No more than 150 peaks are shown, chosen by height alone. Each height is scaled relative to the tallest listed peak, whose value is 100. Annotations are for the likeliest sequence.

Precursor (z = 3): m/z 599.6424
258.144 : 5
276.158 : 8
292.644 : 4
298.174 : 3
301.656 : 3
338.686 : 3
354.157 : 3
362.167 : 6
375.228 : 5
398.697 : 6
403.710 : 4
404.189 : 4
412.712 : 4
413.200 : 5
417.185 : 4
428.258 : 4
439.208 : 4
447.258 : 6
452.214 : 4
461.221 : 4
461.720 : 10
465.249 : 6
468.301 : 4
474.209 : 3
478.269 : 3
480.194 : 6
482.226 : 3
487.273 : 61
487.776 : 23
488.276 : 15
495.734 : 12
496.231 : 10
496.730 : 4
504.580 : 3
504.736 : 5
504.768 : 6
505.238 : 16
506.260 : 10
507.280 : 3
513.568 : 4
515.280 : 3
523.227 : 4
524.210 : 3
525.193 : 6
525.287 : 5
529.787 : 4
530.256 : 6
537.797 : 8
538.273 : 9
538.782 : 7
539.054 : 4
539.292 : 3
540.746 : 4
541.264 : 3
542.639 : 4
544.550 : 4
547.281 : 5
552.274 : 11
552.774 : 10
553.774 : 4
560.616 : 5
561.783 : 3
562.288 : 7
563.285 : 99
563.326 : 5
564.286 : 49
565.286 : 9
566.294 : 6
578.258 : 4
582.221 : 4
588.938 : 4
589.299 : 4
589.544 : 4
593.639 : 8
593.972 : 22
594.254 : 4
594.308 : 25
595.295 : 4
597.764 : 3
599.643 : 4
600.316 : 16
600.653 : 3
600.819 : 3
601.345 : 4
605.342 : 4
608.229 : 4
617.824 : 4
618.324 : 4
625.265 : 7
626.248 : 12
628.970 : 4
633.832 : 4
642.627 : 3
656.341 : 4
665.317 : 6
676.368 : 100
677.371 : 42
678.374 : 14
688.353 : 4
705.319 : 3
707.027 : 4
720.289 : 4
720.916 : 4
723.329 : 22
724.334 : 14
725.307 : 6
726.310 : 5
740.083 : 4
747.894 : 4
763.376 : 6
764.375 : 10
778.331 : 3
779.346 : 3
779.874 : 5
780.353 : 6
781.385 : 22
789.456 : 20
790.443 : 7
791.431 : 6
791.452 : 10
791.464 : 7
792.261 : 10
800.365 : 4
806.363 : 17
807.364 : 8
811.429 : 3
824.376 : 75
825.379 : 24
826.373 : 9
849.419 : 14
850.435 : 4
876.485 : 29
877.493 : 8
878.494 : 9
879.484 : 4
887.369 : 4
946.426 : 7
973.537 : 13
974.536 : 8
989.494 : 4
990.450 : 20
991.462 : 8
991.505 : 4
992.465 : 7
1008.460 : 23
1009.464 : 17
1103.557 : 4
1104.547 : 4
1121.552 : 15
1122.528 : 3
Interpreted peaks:
676.368 → y6
563.285 → y5
824.376 → b7
487.273 → y9(2+)
564.286 → y5 13C
677.371 → y6 13C
876.485 → y8
594.308 → precursor-NH3(3+) 13C
825.379 → b7 13C
1008.460 → b9
487.776 → y9(2+) 13C
593.972 → precursor-NH3(3+)
723.329 → b6
789.456 → y7
990.450 → b9-H2O
806.363 → b7-H2O
1009.464 → b9 13C
1121.552 → b10
488.276 → y9(2+) 13C2
678.374 → y6 13C2
724.334 → b6 13C
849.419 → y15(2+)
973.537 → y9
495.734 → b9-H2O(2+)
552.274 → b10-H2O(2+)
552.774 → b10-H2O(2+) 13C
506.260 → y4
565.286 → y5 13C2
593.639 → precursor-H2O(3+)
974.536 → y9 13C
807.364 → b7-H2O 13C
276.158 → y2
877.493 → y8 13C
537.797 → y10(2+)
465.249 → b4
566.294 → y5 13C3
362.167 → b6(2+)
525.193 → internal EHEE
375.228 → y3
504.736 → b9(2+)
258.144 → y2-H2O
599.643 → precursor(3+)
617.824 → b11(2+)
618.324 → b11(2+) 13C
1103.557 → b10-H2O
452.214 → b8-H2O(2+)
461.221 → b8(2+)
298.174 → internal PSI
338.686 → y6(2+)
705.319 → b6-H2O
478.269 → y9-H2O(2+)
Proposed sequence: VVEHEETPSILGMVEK
Estimated confidence: 0.99
Formula: C78H129N19O27S
Monoisotopic mass: 1795.9026 Da
Share of listed intensity explained: 64%
Bond coverage: 11 of 15
Source protein: Large ribosomal subunit protein uL30 (rpmD, A0A076J0B2)
Neutral mass: 1795.905 Da

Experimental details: The sample under study is from Phocaeicola dorei CL02T00C15. Biofilms in SAB+ medium under anaerobic conditions; tryptic digestion; label-free nanoLC (C18 PepSep) coupled to timsTOF Pro in DDA-PASEF mode. Digestion protease: trypsin. Instrument for these spectra: timsTOF Pro.